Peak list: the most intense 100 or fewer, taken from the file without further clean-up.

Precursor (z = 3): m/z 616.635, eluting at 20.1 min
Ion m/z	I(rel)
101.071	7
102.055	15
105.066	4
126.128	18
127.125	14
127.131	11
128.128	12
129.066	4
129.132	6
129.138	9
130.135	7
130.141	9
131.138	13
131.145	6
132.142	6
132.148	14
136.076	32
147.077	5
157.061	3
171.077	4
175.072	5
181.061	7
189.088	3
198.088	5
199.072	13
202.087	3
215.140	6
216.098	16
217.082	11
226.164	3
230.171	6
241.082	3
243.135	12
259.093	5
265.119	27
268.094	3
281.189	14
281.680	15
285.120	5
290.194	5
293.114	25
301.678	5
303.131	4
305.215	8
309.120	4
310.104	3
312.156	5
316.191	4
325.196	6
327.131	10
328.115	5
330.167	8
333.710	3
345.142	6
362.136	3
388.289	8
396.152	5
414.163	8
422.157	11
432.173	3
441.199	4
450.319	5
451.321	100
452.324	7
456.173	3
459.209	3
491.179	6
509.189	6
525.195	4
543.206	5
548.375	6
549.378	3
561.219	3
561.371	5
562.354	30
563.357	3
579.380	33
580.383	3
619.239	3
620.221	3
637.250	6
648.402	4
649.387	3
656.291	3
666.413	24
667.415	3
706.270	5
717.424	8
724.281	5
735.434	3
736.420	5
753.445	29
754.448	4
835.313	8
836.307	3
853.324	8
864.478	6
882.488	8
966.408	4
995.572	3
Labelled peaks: Q immonium at 101.071; E immonium at 102.055; reporter at 126.128; reporter at 127.125; reporter at 127.131; reporter at 128.128; reporter at 129.132; reporter at 129.138; reporter at 130.135; reporter at 130.141; reporter at 131.138; reporter at 131.145; reporter at 132.142; reporter at 132.148; Y immonium at 136.076; internal-SS-CO at 147.077; internal-SS-H2O at 157.061; internal-SS at 175.072; internal-ES-CO at 189.088; internal-SQ-H2O at 198.088; internal-ES-H2O at 199.072; internal-EL-CO at 215.140; internal-SQ at 216.098; internal-ES at 217.082; y1++ at 226.164; internal-EE-H2O at 241.082; internal-EL at 243.135; internal-EE at 259.093; a2+ at 265.119; y2-NH3++ at 281.680; internal-SQS-H2O at 285.120; y2++ at 290.194; b2+ at 293.114; internal-SQS at 303.131; cleaved tag at 305.215; internal-SEL-H2O at 312.156; y3-NH3++ at 325.196; internal-ESQ-H2O at 327.131; internal-SEL at 330.167; y3++ at 333.710; internal-ESQ at 345.142; b3+ at 422.157; internal-ESQS at 432.173; y1+ at 451.321; y1+ isotope at 452.324; internal-SELE at 459.209; b4-H2O+ at 491.179; b4+ at 509.189; y2-H2O+ at 561.371; y2-NH3+ at 562.354; y2-NH3+ isotope at 563.357; y2+ at 579.380; y2+ isotope at 580.383; b5-H2O+ at 619.239; b5-NH3+ at 620.221; b5+ at 637.250; y3-H2O+ at 648.402; y3-NH3+ at 649.387; y3+ at 666.413; y3+ isotope at 667.415; b6-H2O+ at 706.270; b6+ at 724.281; y4-H2O+ at 735.434; y4-NH3+ at 736.420; y4+ at 753.445; y4+ isotope at 754.448; b7-H2O+ at 835.313; b7+ at 853.324; y5-H2O+ at 864.478; y5+ at 882.488; b8+ at 966.408; y6+ at 995.572
First choice: YEESQSELESSQK(tmtpro)
How sure: very high, 99%
Molecular formula: C71[13C]7H123N17[15N]2O32 | Calculated monoisotopic mass: 1846.8757 Da | Share of listed intensity explained: 85% | Cleavages seen: 11 of 12 | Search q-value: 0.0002

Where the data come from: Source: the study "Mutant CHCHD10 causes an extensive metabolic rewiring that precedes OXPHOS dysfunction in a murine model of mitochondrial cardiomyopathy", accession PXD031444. The biological material was derived from Mus musculus. Sample details: material: heart. The enzyme used for digestion was trypsin. MS2 spectra: HCD, acquired on Orbitrap Fusion Lumos.